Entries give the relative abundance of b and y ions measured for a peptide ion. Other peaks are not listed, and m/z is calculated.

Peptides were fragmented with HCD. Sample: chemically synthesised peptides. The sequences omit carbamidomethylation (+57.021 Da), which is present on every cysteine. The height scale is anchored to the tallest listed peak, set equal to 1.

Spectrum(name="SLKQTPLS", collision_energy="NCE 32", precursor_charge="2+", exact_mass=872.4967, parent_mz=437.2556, m_z=np.array([106.050,201.123,219.134,279.666,316.187,328.192,329.218,384.734,417.234,457.277,558.325,655.377,673.388,768.461]), int=np.array([0.35,0.20,0.06,0.07,0.16,0.18,0.04,0.04,0.06,0.09,1.00,0.11,0.25,0.06]), label=["y1+","b2+","y2+","b5++","y3+","b6++","b3+","b7++","y4+","b4+","b5+","b6+","y6+","b7+"])

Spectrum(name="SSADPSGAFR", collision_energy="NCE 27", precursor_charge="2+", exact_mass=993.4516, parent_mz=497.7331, m_z=np.array([175.071,175.119,246.108,317.669,322.187,361.135,375.182,450.246,537.278,634.331,749.358,820.395]), int=np.array([0.22,0.01,0.05,0.30,0.01,0.20,0.05,0.04,0.08,1.00,0.22,0.21]), label=["b2+","y1+","b3+","y6++","y2+","b4+","y7++","y4+","y5+","y6+","y7+","y8+"])

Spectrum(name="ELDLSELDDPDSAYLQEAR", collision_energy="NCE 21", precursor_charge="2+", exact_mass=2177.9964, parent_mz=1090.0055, m_z=np.array([175.119,246.156,358.161,375.199,471.245,503.257,558.277,616.341,687.320,779.405,800.404,850.442,854.887,911.429,915.431,937.474,968.942,1030.458,1149.553,1264.580,1379.607,1400.606,1492.691,1563.670,1621.734,1676.754,1708.766]), int=np.array([0.14,0.18,0.18,0.27,0.18,0.32,0.18,0.32,0.32,0.32,0.32,0.09,0.09,0.09,0.23,0.14,0.09,0.45,1.00,0.41,0.59,0.09,0.36,0.09,0.14,0.05,0.23]), label=["y1+","y2+","b3+","y3+","b4+","y4+","b5+","y5+","b6+","y6+","b7+","y7+","y15++","y16++","b8+","y8+","y17++","b9+","y10+","y11+","y12+","b13+","y13+","b14+","y14+","b15+","y15+"])

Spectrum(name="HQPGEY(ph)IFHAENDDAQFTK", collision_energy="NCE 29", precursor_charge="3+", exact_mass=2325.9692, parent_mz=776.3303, m_z=np.array([147.113,248.160,266.125,395.229,523.287,594.325,595.245,630.763,638.284,695.285,709.352,824.378,867.333,889.875,902.852,905.355,938.421,966.881,1031.433,1052.424,1067.464,1138.501,1275.560,1422.628]), int=np.array([0.03,0.07,0.66,0.06,0.03,0.08,0.05,0.05,0.06,0.02,0.06,0.02,0.05,0.04,0.02,0.01,0.04,0.07,1.00,0.06,0.08,0.14,0.05,0.02]), label=["y1+","y2+","b2+","y3+","y4+","y5+","b9++","b10++","y11++","b11++","y6+","y7+","b14++","y14++","b15++","b7+","y8+","b16++","y17++","b8+","y9+","y10+","y11+","y12+"])

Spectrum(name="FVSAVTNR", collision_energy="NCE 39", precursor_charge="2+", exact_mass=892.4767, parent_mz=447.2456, m_z=np.array([175.119,247.144,289.162,334.176,390.210,489.278,560.315,647.347,746.416]), int=np.array([0.10,0.11,0.03,0.03,0.10,0.11,0.12,1.00,0.07]), label=["y1+","b2+","y2+","b3+","y3+","y4+","y5+","y6+","y7+"])

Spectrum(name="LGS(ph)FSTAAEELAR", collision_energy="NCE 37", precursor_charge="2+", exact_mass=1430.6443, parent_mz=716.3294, m_z=np.array([171.113,175.119,246.156,338.111,359.240,474.243,488.283,617.325,631.277,688.362,759.400,860.447,947.479,1094.548]), int=np.array([0.09,0.24,0.10,0.11,0.06,0.06,0.23,0.31,0.01,0.73,0.76,0.74,1.00,0.16]), label=["b2+","y1+","y2+","b3+","y3+","y9++","y4+","y5+","y11++","y6+","y7+","y8+","y9+","y10+"])

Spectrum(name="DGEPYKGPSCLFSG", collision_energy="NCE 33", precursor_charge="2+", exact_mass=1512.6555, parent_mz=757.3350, m_z=np.array([163.071,173.056,302.098,310.140,399.151,422.695,423.224,466.211,546.227,562.214,602.769,606.790,676.303,690.309,719.819,747.331,767.339,824.361,844.384,931.416,952.456,1091.446,1115.519,1204.530,1212.572,1351.599]), int=np.array([0.99,0.64,1.00,0.54,0.09,0.03,0.02,0.03,0.16,0.10,0.10,0.29,0.03,0.05,0.04,0.14,0.05,0.09,0.01,0.12,0.14,0.43,0.06,0.34,0.22,0.02]), label=["y2+","b2+","b3+","y3+","b4+","b8++","y4+","b9++","b10++","b5+","b11++","y11++","b12++","b6+","b13++","b7+","y7+","y8+","b8+","b9+","y9+","b10+","y10+","b11+","y11+","b12+"])

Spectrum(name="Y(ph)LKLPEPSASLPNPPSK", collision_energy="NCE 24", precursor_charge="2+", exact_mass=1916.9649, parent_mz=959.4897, m_z=np.array([331.198,357.121,428.250,485.216,542.293,598.300,639.346,695.353,717.385,752.430,781.433,824.395,839.462,886.437,910.499,1079.517,1094.584,1166.549,1223.627,1279.633,1320.679,1433.763,1490.729]), int=np.array([0.02,0.01,0.49,0.45,0.02,0.51,0.30,0.01,0.07,0.04,0.18,0.33,0.04,0.02,0.17,0.02,0.35,0.02,0.02,0.14,1.00,0.19,0.33]), label=["y3+","b2+","y4+","b3+","y5+","b4+","y6+","b5+","y14++","y7+","y15++","b6+","y8+","b16++","y9+","b9+","y11+","b10+","y12+","b11+","y13+","y14+","b13+"])